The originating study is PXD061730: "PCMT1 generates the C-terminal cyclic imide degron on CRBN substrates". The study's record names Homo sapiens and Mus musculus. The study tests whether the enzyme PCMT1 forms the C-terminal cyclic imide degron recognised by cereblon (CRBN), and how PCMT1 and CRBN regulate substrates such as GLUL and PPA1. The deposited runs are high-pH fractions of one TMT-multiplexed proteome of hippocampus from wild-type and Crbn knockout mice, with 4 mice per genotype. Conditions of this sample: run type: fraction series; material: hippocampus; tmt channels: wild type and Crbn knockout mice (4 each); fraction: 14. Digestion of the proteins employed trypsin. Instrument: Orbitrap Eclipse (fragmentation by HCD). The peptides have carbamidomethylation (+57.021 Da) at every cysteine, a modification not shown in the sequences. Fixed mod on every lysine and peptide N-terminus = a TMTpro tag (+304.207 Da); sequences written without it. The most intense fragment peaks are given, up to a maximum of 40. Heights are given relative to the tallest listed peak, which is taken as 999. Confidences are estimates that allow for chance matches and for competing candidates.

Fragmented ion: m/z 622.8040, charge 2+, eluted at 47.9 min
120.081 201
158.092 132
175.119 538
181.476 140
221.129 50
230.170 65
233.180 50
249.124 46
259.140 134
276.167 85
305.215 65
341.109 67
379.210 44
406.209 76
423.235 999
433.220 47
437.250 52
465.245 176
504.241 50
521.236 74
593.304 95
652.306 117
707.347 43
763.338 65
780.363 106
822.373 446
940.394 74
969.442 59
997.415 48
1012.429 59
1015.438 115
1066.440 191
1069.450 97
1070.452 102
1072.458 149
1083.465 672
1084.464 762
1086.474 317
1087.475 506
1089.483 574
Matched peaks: y_1 +R = 175.119; y_2 +T = 276.167; y_3 +F = 423.235; y_6 +GGD = 652.306; y_7 +Q = 780.363; b_1 +C = 465.245; b_2 +Q = 593.304; b_4 +GG = 707.347; b_5 +D = 822.373; b_6 +F = 969.442; y_1-17 = 158.092; y_2-17 = 259.140; y_3-17 = 406.209; y_4-17 = 521.236; y_7-17 = 763.338; a_1 = 437.250; FT-28 internal = 221.129; FT internal = 249.124; imm(F) = 120.081; cleaved tag = 305.215
Proposed sequence: CQGGDFTR (prob. 99%)
Modified residues: only the fixed ones
Elemental formula: C45[13C]7H82N14[15N]2O17S
Theoretical neutral mass: 1243.5940 Da
Explained intensity: 46%
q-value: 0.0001
Precursor neutral mass: 1243.593 Da